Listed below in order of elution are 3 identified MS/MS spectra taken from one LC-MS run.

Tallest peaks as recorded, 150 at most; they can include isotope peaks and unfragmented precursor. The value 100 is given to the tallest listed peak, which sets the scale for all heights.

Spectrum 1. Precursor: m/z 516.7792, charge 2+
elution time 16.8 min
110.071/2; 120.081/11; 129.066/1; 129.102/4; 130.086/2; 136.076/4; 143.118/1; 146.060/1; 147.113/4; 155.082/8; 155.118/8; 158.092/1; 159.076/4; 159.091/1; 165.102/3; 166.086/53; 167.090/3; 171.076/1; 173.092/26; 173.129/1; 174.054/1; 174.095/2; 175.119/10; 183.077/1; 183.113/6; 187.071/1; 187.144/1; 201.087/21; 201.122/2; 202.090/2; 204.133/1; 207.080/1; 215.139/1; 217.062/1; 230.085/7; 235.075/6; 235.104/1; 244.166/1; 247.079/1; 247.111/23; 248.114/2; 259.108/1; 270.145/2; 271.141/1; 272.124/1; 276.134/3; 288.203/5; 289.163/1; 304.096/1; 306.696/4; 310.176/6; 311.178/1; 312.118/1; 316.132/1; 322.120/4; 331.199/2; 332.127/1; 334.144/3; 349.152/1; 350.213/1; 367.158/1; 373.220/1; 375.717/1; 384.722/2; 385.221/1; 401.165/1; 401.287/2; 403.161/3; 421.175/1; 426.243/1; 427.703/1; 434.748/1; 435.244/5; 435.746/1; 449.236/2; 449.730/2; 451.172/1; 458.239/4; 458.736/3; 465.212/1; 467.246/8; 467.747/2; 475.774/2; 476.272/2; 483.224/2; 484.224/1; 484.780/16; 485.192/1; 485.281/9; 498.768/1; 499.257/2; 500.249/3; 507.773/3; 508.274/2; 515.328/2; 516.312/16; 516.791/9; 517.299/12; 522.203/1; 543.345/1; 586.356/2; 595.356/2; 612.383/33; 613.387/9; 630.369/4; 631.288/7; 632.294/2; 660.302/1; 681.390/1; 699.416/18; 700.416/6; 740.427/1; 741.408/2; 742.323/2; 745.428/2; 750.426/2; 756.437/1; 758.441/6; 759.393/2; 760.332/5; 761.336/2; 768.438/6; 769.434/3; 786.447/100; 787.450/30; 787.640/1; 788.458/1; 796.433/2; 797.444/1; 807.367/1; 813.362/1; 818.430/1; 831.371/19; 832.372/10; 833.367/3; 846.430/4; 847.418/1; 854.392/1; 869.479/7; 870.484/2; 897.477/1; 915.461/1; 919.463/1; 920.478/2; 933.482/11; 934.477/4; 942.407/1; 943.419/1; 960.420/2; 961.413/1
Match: VM[+15.9949]SSPNLLR (confidence 99%)
Fragment assignments:
158.09: y1-NH3
175.12: y1
183.11: b2-CH4SO
207.08: internal M[+15.9949]S-CO
235.08: internal M[+15.9949]S
247.11: b2
248.11: b2 M+1
270.15: b3-CH4SO
272.12: internal SSP
288.20: y2
306.70: y5 2+
316.13: b3-H2O
334.14: b3
350.21: y6 2+
384.72: y7-H2O 2+
385.22: y7-H2O 2+ M+1
401.29: y3
403.16: b4-H2O
421.18: b4
435.24: y8-CH4SO 2+
435.75: y8-CH4SO 2+ M+1
458.24: y8-H2O 2+
458.74: y8-H2O 2+ M+1
467.25: y8 2+
467.75: y8 2+ M+1
484.78: p-CH4SO 2+
485.28: p-CH4SO 2+ M+1
507.77: p-H2O 2+
508.27: p-H2O 2+ M+1
595.36: y5-NH3
612.38: y5
613.39: y5 M+1
699.42: y6
700.42: y6 M+1
768.44: y7-H2O
769.43: y7-H2O M+1
786.45: y7
787.45: y7 M+1
788.46: y7 M+2
869.48: y8-CH4SO
870.48: y8-CH4SO M+1
933.48: y8

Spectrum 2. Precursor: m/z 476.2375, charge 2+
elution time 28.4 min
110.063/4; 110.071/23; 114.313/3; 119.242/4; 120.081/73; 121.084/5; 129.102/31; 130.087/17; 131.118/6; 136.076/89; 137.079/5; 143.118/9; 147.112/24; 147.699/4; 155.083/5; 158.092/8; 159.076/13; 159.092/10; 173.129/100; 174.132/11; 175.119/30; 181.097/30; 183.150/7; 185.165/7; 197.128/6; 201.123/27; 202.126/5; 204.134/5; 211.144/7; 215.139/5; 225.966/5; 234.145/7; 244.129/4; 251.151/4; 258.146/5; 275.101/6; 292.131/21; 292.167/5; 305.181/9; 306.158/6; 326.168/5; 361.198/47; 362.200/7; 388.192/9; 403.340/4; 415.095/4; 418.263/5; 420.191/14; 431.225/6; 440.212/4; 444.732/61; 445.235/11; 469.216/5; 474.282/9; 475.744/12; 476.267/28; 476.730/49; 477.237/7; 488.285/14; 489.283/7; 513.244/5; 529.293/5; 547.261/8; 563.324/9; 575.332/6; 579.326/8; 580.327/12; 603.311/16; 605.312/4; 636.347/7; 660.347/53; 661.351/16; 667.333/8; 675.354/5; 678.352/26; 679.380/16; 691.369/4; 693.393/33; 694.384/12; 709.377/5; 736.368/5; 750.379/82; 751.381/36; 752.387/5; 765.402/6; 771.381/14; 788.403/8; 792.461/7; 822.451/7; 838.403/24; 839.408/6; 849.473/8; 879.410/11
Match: YQLADWR (confidence 95%)
Fragment assignments:
136.08: imm. Y
137.08: imm. Y M+1
158.09: y1-NH3
159.09: imm. W
175.12: y1
275.10: b2-NH3
292.13: b2
361.20: y2
362.20: y2 M+1
547.26: y4
660.35: y5
661.35: y5 M+1
771.38: y6-NH3
788.40: y6

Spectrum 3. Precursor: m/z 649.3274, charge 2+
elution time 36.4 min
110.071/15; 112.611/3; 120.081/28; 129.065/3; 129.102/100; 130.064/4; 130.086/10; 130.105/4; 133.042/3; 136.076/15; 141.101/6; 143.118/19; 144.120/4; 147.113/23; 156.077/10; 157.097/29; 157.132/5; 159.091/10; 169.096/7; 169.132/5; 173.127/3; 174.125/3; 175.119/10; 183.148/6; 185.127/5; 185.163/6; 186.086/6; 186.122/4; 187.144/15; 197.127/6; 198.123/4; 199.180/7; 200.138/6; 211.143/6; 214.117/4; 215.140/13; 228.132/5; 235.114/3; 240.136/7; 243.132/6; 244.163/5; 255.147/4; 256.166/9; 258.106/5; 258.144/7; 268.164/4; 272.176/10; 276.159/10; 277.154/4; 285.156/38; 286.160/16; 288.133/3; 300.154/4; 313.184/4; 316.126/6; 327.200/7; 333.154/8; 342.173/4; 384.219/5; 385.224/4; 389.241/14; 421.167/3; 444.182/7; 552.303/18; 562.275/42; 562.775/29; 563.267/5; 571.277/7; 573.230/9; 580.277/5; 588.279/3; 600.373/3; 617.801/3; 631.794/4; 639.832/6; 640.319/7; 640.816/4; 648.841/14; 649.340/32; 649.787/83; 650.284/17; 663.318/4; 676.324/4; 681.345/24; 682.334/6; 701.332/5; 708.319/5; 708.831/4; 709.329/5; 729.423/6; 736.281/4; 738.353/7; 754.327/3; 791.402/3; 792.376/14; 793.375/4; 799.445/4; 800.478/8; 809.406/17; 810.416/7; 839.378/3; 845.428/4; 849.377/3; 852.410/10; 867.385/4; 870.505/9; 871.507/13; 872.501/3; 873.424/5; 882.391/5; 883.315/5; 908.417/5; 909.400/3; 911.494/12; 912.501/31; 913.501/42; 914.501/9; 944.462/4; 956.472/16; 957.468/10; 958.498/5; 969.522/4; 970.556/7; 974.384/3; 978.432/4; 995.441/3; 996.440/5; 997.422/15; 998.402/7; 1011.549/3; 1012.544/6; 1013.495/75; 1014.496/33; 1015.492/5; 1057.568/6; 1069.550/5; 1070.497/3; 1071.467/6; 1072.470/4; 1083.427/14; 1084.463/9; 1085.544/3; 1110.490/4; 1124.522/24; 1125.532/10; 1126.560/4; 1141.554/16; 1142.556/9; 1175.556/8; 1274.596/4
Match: GVQGFQEYLEK (confidence 99%)
Fragment assignments:
120.08: imm. F
129.10: a2
130.09: y1-NH3
130.11: a2 M+1
136.08: imm. Y
147.11: y1
157.10: b2
186.09: internal QG
200.14: internal VQ-CO
215.14: internal LE-CO
228.13: internal VQ
243.13: internal LE
258.11: internal QE
258.14: y2-H2O
276.16: y2
277.15: internal YL
285.16: b3
286.16: b3 M+1
333.15: internal QGF
342.17: b4
389.24: y3
552.30: y4
562.28: y9-H2O 2+
562.78: y9-H2O 2+ M+1
571.28: y9 2+
640.32: p-H2O 2+
640.82: p-H2O 2+ M+1
681.35: y5
791.40: y6-H2O
792.38: y6-NH3
793.38: y6-NH3 M+1
809.41: y6
810.42: y6 M+1
909.40: b8
956.47: y7
957.47: y7 M+1
1013.50: y8
1014.50: y8 M+1
1015.49: y8 M+2
1124.52: y9-NH3
1125.53: y9-NH3 M+1
1141.55: y9
1142.56: y9 M+1

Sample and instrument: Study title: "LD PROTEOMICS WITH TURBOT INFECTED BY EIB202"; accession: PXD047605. The sample was taken from Scophthalmus maximus. Experimental condition: material: liver lipid droplets; time: 48 hours post-injection; treatment: PBS injection (control). The peptides come from proteins digested with trypsin. Instrument: Q Exactive HF; fragmentation: HCD.